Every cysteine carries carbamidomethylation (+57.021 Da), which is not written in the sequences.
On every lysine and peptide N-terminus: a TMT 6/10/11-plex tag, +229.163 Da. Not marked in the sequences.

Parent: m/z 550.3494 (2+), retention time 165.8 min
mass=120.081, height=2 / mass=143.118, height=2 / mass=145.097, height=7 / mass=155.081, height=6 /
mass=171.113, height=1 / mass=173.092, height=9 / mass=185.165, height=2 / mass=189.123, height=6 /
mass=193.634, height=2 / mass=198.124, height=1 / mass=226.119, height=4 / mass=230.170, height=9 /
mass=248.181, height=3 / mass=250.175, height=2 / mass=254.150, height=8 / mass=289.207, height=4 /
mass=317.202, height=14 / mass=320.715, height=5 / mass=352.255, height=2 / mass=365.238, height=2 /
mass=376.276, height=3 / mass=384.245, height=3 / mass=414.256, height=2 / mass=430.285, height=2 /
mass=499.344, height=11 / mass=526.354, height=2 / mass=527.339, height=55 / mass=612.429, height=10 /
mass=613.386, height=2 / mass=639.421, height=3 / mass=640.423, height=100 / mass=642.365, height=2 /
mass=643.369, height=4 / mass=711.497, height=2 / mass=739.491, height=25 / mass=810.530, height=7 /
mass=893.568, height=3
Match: SPILVATAV
Chance of being right: 99%
Modified residues: only the fixed ones
Formula: C48[13C]4H91N10[15N]O14
Theoretical neutral mass: 1098.6852 Da
Intensity explained: 83%
Cleavages seen: 7 of 8
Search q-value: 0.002
Cleavage: one end was not made by the enzyme
Order taken from the database: A8-V9
Assigned peaks: 189.123 y2 +AV; 317.202 b1 +S; 414.256 b2 +P; 527.339 b3 +I; 640.423 b4 +L; 739.491 b5 +V; 810.530 b6 +A; 171.113 y2-18; 893.568 b7-18; 289.207 a1; 499.344 a3; 612.429 a4; 711.497 a5; 145.097 internal AT-28; 155.081 internal AT-18; 173.092 internal AT; 230.170 tag ion

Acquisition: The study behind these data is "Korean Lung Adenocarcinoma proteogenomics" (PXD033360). The material is from Homo sapiens. Cryo-pulverized tissue lysed in 8 M urea, reduced, alkylated, LysC/trypsin digested, TMT 10-plex labelled, high-pH reversed-phase fractionated (24 fractions), nanoLC C18 50 cm, 180 min gradient, Q Exactive DDA HCD. Recorded for this sample: material: lung tissue; clinical group: never-smoker lung adenocarcinoma without EGFR or ALK alteration; extract: tryptic peptides, high-pH reversed-phase fraction, global proteome; fraction: 13. The enzyme used for digestion was trypsin. Peptides were fragmented with HCD and the spectra were recorded on Q Exactive.